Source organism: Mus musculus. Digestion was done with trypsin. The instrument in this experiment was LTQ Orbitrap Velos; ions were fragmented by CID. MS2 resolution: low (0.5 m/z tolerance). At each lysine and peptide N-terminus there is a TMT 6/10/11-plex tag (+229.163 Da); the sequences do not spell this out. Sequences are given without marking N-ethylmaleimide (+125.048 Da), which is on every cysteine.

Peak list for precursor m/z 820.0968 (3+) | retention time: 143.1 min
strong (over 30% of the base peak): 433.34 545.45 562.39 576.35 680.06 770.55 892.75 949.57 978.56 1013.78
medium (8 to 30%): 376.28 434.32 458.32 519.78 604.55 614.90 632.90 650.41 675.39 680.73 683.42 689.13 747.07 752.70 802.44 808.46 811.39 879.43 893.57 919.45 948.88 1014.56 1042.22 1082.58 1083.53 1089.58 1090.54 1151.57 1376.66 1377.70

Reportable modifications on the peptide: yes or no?
No modification to report.

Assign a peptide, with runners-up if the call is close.
1. DLPEEYLSSIYDEIEGK	0.99

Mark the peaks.
mz,ion
376.28,y1 +K
433.34,y2 +G
562.39,y3 +E
675.39,y4 +I
919.45,y6 +DE
1082.58,y7 +Y
458.32,b2 +DL
1089.58,b7
545.45,b7++
1376.66,b10 +SSI
689.13,b10++
770.55,b11++ +Y
892.75,b13++ +DE
948.88,b14++ +I
1013.78,b15++ +E
1042.22,b16++ +G
680.06,b10-H2O++
879.43,y13-NH3++ or y13-H2O++
434.32,y2 M+1
1083.53,y7 M+1
1090.54,b7 M+1

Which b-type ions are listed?
b2, b7, b10, b11, b13, b14, b15 and b16.